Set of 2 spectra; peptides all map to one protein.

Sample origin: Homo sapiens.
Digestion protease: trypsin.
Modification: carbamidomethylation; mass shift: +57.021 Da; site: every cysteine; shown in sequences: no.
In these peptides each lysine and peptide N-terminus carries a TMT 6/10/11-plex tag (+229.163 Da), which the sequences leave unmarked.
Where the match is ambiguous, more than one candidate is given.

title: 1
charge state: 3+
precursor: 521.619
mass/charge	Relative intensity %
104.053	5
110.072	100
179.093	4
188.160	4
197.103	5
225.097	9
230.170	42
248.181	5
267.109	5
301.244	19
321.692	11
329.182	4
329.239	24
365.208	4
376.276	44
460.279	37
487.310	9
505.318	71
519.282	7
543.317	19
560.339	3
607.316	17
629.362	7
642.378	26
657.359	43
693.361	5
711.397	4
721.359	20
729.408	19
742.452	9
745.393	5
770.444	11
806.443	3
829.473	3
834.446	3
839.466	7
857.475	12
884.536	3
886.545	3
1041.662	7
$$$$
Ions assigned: 376.276 -> y1 +K, 505.318 -> y2 +E, 642.378 -> y3 +H, 321.692 -> y3^2, 729.408 -> y4 +S, 365.208 -> y4^2, 329.239 -> b1 +V, 460.279 -> b2 +M, 607.316 -> b3 +M[+15.9949], 721.359 -> b4 +N, 834.446 -> b5 +L, 487.310 -> y2-H2O, 711.397 -> y4-H2O, 543.317 -> b3-CH4SO, 657.359 -> b4-CH4SO, 770.444 -> b5-CH4SO, 857.475 -> b6-CH4SO, 301.244 -> a1, 693.361 -> a4, 806.443 -> a5, 197.103 -> SH-CO internal, 225.097 -> SH internal, 267.109 -> HE internal, 104.053 -> M immonium, 110.072 -> H immonium, 230.170 -> tag ion
Candidate: VMM[+15.9949]NLSHEK (very strong)

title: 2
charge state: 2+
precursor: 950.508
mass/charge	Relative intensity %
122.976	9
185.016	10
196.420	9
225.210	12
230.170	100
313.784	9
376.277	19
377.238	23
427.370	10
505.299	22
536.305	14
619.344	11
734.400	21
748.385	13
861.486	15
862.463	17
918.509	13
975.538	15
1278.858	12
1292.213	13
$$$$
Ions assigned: 376.277 -> y1 +K, 536.305 -> y2 +C, 377.238 -> b1 +F, 505.299 -> b2 +Q, 734.400 -> b4 +TQ, 862.463 -> b5 +Q, 975.538 -> b6 +L, 619.344 -> y3-CH4SO, 748.385 -> y4-CH4SO, 918.509 -> parent-CH4SO^2, 230.170 -> tag ion
Candidate: FQTQQLLEM[+15.9949]CK (very strong)

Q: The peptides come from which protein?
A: Tyrosine-protein kinase BTK (BTK, Q06187).

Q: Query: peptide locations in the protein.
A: VMMNLSHEK (448-456), FQTQQLLEMCK (493-503).

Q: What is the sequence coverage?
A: They cover 3% of the protein, 20 of its 659 residues.